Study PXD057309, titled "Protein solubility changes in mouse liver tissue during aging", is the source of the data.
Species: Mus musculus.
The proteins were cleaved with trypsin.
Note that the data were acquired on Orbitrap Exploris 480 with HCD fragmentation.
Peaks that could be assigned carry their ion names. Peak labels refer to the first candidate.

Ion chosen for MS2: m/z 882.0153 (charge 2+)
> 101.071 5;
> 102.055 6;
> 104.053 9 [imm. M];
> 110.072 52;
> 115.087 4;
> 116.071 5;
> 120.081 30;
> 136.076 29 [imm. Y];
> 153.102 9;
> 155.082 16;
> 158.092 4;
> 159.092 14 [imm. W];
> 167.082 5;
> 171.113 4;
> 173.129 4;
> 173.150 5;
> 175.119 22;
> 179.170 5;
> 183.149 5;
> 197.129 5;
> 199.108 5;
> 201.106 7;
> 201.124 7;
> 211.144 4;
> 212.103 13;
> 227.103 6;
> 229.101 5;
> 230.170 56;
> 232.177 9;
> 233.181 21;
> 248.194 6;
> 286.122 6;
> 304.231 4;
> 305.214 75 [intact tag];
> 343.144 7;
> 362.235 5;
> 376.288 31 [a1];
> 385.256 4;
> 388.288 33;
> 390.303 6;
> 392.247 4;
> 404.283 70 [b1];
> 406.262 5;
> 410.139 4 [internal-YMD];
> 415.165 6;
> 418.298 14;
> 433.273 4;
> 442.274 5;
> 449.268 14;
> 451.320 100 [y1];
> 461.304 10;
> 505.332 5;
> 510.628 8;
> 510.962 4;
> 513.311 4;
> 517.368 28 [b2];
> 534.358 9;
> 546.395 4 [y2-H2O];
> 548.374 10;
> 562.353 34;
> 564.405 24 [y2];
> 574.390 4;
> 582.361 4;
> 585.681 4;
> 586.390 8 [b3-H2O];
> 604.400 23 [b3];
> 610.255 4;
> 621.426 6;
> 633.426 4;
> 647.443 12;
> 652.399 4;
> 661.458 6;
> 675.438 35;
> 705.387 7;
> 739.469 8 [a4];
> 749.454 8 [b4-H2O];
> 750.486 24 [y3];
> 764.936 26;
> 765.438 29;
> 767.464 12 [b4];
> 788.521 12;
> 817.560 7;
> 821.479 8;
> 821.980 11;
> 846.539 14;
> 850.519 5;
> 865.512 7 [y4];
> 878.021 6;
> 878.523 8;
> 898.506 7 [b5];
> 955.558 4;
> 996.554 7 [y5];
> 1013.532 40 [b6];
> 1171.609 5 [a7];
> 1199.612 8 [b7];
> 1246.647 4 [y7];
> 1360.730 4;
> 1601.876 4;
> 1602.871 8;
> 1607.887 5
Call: (+304.21)-VLSYMDWIK(+304.21)
Est. probability: 0.90
Monoisotopic mass: 1761.9985 Da
Explained intensity: 42%
Bond coverage: 8 of 8
Taxon: Mus musculus
Residues the ladder does not order: none